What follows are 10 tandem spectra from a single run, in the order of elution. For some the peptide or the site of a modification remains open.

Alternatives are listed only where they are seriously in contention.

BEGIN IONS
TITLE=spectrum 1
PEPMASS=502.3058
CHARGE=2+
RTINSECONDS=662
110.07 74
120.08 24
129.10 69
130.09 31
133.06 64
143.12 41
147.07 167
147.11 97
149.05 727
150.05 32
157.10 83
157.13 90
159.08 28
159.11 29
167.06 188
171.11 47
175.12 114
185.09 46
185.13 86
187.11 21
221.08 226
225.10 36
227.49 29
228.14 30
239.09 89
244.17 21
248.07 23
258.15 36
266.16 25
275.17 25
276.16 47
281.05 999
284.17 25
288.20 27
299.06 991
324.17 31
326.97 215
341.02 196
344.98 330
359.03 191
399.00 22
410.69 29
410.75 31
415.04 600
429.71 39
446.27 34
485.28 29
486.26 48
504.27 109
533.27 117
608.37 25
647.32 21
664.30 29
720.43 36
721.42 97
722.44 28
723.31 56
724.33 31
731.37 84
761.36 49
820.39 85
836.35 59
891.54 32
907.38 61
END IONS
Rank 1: LAVSHVIHK
Match confidence: very likely, 90%
Molecular formula: C46H78N14O11; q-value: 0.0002
Ion assignments:
147.11,y1
284.17,y2
720.43,y6
185.13,b2
129.10,y1-H2O
130.09,y1-NH3
266.16,y2-H2O
157.13,a2
110.07,immonium H

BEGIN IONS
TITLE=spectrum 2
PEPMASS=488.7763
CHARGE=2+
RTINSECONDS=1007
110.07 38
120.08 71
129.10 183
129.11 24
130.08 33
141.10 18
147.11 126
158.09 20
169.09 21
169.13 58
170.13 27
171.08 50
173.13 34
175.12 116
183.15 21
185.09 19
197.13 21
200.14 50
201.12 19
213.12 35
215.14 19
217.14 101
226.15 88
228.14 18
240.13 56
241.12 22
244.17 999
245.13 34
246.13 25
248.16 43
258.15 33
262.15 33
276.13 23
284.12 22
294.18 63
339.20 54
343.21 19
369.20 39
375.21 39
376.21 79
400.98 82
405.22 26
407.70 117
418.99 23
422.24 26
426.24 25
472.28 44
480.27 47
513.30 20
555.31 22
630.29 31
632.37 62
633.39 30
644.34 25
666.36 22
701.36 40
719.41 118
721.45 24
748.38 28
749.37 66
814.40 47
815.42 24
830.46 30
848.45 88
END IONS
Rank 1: KESPLQFK
Match confidence: near certain, 99%
Molecular formula: C45H73N11O13; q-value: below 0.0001; Source protein: Ezrin (EZR, P31976)
Ion assignments:
294.18,y2
422.24,y3
632.37,y5
719.41,y6
848.45,y7
258.15,b2
555.31,b5
405.22,y3-NH3
240.13,b2-H2O
241.12,b2-NH3
480.27,parent-NH3++

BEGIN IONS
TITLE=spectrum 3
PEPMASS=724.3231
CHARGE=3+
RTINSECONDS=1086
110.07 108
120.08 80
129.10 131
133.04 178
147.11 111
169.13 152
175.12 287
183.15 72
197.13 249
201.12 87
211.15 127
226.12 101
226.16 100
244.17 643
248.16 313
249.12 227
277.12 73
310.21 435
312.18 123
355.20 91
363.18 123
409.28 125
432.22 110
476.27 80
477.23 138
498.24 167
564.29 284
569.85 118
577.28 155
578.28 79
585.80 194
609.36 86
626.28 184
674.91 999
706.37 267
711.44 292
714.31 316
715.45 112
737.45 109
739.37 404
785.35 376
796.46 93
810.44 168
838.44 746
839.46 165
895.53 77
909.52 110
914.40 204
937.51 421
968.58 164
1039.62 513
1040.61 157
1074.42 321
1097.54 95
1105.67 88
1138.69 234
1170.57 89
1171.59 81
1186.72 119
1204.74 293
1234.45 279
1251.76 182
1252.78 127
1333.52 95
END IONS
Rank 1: RPQEDLVVC[Carbamidomethyl]C[Carbamidomethyl]EASEGEHR
Match confidence: near certain, 99%
Molecular formula: C86H139N29O33S2; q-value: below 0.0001; Source protein: Transmembrane protein 79 (TMEM79, Q5E9U3)
Ion assignments:
175.12,y1
312.18,y2
498.24,y4
714.31,y6
785.35,y7
914.40,y8
1074.42,y9
1234.45,y10
1333.52,y11
626.28,b5
739.37,b6
838.44,b7
937.51,b8
1097.54,b9
810.44,a7
110.07,immonium H
133.04,immonium C(cam)

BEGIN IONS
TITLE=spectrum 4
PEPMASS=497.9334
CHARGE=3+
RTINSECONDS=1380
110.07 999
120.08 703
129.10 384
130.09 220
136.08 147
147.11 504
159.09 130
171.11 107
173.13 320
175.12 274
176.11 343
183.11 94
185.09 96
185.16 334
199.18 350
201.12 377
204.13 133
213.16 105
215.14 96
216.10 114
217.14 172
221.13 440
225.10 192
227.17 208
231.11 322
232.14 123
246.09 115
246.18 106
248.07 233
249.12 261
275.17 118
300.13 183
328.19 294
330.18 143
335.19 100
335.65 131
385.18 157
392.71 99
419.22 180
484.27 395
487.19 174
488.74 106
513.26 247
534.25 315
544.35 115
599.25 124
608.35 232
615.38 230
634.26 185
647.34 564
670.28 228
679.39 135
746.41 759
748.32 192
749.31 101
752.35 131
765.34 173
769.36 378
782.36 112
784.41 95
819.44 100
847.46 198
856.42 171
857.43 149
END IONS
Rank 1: NTELSKEELLSTK
Match confidence: very likely, 90%
Molecular formula: C63H110N16O25; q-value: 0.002; Source protein: Small ribosomal subunit protein mS35 (MRPS35, Q2YDF6)
Ion assignments:
147.11,y1
335.19,y3
819.44,y7
216.10,b2
129.10,y1-H2O
130.09,y1-NH3
159.09,y3-H2O++

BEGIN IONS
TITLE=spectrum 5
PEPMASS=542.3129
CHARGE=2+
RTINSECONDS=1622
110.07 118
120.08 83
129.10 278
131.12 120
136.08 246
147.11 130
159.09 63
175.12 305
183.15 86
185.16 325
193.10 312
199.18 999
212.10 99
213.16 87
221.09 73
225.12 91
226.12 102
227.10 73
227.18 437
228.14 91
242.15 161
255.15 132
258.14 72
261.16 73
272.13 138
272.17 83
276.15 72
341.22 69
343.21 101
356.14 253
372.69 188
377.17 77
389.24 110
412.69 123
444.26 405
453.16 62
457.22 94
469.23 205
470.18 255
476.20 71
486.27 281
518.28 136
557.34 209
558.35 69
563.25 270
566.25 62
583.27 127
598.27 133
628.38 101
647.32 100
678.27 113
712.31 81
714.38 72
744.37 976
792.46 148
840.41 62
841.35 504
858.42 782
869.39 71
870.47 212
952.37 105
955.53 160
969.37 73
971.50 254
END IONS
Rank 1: KYIEYLVR
Match confidence: very likely, 90%
Molecular formula: C52H82N12O13; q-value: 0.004; Source protein: Collagen alpha-3(VI) chain (COL6A3, E1BB91)
Ion assignments:
175.12,y1
792.46,y6
955.53,y7
136.08,immonium Y
Probably mixed in: ILNPEEIEK/2 at m/z 542.80, with y1 147.11, b2 227.18, y2 276.15, b3 341.22, y3 389.24, y4 518.28, y5 647.32, y6 744.37, y7 858.42, y8 971.50

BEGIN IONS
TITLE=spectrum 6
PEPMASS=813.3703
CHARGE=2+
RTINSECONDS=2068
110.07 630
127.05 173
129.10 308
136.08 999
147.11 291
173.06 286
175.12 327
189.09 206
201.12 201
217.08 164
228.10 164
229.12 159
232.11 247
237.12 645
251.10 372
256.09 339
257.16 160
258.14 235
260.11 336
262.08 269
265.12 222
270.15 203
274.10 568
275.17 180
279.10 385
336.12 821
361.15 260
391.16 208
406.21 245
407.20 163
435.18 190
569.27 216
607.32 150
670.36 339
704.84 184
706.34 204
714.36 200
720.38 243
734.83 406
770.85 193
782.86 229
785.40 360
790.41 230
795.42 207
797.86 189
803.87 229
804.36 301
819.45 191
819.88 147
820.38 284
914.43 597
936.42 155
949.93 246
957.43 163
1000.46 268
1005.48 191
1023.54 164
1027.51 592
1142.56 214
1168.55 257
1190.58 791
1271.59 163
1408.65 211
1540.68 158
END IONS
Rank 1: IDSDGDGFVTTEELK
Match confidence: very likely, 90%
Molecular formula: C69H108N16O29; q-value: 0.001; Source protein: Reticulocalbin-1 (RCN1, G3N2L2)
Ion assignments:
147.11,y1
720.38,y6
819.45,y7
1023.54,y9
229.12,b2
129.10,y1-H2O
201.12,a2
804.36,parent-H2O++
Probably mixed in: DYGVYLEDSGHTLR/2 at m/z 812.88, with y1 175.12, b2 279.10, b3 336.12, y6 670.36, y8 914.43, y9 1027.51, y10 1190.58

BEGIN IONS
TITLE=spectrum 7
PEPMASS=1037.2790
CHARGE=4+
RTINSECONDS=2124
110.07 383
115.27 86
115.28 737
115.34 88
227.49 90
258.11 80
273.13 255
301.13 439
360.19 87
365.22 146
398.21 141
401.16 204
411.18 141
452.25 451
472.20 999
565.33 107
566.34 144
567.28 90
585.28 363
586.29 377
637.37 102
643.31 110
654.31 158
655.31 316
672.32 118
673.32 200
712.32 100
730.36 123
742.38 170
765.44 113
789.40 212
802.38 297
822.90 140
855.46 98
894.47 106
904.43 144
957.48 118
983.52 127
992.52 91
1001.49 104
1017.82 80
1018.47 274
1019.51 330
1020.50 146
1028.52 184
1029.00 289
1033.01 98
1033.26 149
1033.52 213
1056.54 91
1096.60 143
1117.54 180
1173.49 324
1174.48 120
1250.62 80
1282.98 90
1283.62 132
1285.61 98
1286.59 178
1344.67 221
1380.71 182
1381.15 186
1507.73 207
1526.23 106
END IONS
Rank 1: HYQTLVIQLPGHPQHQTVTTTEITHLGTC[Carbamidomethyl]QDVNHNK
Match confidence: toss-up, 60%
Ion assignments:
398.21,y3
1285.61,y11
301.13,b2
643.31,b5
742.38,b6
855.46,b7
983.52,b8
1096.60,b9
411.18,b3-H2O
273.13,a2
1033.01,parent-NH3++++
110.07,immonium H
1033.26,parent-NH3++++ isotope
1033.52,parent-NH3++++ 2nd isotope

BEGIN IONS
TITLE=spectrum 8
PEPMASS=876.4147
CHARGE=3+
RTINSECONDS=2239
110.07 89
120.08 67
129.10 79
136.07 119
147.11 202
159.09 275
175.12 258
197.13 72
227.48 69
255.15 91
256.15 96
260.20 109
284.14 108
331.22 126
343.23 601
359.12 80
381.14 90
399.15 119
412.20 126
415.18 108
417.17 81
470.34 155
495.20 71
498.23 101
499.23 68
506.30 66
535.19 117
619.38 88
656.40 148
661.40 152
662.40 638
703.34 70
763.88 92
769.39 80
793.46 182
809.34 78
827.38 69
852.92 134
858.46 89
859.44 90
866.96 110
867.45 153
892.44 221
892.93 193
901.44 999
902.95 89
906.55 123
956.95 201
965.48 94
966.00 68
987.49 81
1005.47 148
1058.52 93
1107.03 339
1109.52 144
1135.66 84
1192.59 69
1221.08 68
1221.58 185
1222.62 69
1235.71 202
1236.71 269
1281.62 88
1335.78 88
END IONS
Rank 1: WGGNPWQPPTTPSPEPEPEPDRR
Match confidence: near certain, 99%
Molecular formula: C117H167N33O37; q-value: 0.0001; Source protein: Protein-glutamine gamma-glutamyltransferase K (TGM1, F1MBB7)
Ion assignments:
175.12,y1
331.22,y2
769.39,y6
1221.58,y10
703.34,y12++
852.92,y15++
901.44,y16++
965.48,y17++
1058.52,y18++
1107.03,y19++
1192.59,y21++
1221.08,y22++
415.18,b4
892.44,y16-H2O++
892.93,y16-NH3++
956.95,y17-NH3++
495.20,b5-NH3
809.34,b7-NH3
412.20,int PWQ
498.23,int EPDR
159.09,immonium W
Probably mixed in: EGETVTEVIHGEPIIK/2 at m/z 875.97, with y1 147.11, y2 260.20, y4 470.34, y6 656.40, y7 793.46, y8 906.55, y11 1235.71

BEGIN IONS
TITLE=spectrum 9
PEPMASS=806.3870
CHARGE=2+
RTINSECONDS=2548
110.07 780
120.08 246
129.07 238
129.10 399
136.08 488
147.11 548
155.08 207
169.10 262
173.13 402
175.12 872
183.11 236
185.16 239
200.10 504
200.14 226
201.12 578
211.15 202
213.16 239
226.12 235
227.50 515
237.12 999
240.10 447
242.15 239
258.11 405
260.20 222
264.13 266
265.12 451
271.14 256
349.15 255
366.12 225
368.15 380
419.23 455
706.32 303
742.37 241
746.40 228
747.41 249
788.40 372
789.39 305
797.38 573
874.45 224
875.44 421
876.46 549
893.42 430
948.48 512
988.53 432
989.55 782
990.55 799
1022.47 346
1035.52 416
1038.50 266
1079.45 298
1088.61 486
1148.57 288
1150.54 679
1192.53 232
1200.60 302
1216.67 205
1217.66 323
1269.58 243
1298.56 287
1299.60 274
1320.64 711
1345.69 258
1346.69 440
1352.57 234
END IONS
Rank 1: QYGLGAEEEDVFVR
Match confidence: near certain, 99%
Molecular formula: C71H106N18O25; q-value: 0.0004; Source protein: Peroxisomal biosis factor 11 gamma (PEX11G, F1MTQ5)
Ion assignments:
175.12,y1
893.42,y7
1022.47,y8
1150.54,y10
1320.64,y12
742.37,y13++
349.15,b3
875.44,y7-H2O
264.13,a2
797.38,parent-H2O++
240.10,int GAE-H2O
242.15,int LGA
258.11,int GAE
120.08,immonium F
136.08,immonium Y

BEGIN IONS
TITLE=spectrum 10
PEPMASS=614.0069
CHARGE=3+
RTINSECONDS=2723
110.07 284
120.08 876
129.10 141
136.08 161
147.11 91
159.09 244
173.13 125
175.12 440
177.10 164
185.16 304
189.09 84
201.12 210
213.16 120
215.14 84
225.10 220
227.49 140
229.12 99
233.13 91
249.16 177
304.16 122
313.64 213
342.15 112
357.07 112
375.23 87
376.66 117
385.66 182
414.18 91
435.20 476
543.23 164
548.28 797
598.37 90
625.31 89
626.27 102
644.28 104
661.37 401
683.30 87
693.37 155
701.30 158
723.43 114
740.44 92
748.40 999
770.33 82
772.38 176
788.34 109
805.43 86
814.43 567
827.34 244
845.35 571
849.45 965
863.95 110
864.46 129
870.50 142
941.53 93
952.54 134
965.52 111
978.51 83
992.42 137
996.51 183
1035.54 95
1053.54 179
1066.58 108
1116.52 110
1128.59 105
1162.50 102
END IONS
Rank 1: IVELAQLGIRPC[Carbamidomethyl]DISR
Match confidence: very likely, 90%
Molecular formula: C79H138N24O24S; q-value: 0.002
Ion assignments:
175.12,y1
375.23,y3
693.37,y12++
814.43,y14++
863.95,y15++
213.16,b2
805.43,y14-H2O++
185.16,a2
864.46,y15++ isotope

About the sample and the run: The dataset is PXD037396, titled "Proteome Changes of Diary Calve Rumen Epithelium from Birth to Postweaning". The sample analysed here came from Bos taurus. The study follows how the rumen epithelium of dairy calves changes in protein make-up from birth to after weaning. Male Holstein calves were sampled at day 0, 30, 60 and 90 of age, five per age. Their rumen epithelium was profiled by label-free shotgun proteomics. Experimental condition: strain: Holstein; material: rumen epithelium. Digest: trypsin. Tandem mass spectra were obtained on Q Exactive HF by means of HCD fragmentation.